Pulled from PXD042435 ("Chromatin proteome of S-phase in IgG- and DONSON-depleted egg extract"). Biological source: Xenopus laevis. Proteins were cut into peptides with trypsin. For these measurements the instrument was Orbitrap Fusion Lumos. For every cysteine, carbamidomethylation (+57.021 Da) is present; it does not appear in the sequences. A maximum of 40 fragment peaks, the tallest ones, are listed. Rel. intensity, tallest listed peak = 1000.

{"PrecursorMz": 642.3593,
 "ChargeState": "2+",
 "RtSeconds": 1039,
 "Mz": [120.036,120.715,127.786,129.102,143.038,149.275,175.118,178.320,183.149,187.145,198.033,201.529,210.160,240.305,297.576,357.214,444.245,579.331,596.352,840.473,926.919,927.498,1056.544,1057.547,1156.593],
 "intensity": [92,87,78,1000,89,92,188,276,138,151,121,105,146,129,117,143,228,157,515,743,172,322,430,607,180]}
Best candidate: KVESPFPPVQR
Chance of being right: 99%
Modifications: none; Theoretical neutral mass: 1282.7034 Da; Share of listed intensity explained: 43%; Bond coverage: 5 of 10
Peaks accounted for:
- y1, 175.118
- b2-18, 210.160
- b3, 357.214
- b4, 444.245
- y5, 596.352
- y7, 840.473
- y8, 927.498
- y9, 1056.544